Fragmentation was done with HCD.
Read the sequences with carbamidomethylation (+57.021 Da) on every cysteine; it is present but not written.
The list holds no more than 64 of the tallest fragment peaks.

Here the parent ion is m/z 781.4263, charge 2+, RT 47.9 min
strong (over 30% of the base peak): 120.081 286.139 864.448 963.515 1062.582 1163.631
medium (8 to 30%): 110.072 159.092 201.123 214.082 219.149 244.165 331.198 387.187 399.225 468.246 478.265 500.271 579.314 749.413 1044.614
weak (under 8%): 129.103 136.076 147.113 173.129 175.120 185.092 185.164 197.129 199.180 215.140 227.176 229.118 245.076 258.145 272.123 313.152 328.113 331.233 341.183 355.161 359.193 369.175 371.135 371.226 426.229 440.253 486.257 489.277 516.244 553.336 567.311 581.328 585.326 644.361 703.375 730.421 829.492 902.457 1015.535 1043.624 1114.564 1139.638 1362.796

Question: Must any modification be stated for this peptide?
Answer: None.

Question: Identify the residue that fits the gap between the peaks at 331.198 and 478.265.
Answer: The observed gap, 147.067, agrees with the residue mass of phenylalanine (F), 147.068.

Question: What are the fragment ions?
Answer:
147.113 → y1
244.165 → y2
331.198 → y3
478.265 → y4
579.314 → y5
749.413 → y7
864.448 → y8
963.515 → y9
1062.582 → y10
1163.631 → y11
286.139 → b3
399.225 → b4
500.271 → b5
129.103 → y1-H2O
581.328 → b6-H2O
258.145 → a3
371.226 → a4
173.129 → int(TV-CO)
185.092 → int(SP)
197.129 → int(IT-H2O)
199.180 → int(LI-CO)
201.123 → int(TV)
215.140 → int(IT)
227.176 → int(LI)
229.118 → int(DL)
387.187 → int(DAVT)
120.081 → immonium F

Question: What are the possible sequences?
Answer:
- GDLITVVDAVTFSPK (confidence 99%)

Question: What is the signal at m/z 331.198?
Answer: That's y3 at m/z 331.198, in other words the last 3 residues (SPK), charge 1+.

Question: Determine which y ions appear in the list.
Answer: y1, y2, y3, y4, y5, y7, y8, y9, y10 and y11.

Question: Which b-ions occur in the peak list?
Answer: b3, b4 and b5.

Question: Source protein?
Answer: NBAS subunit of NRZ tethering complex (NBAS, A2RRP1), residues 1890 to 1904.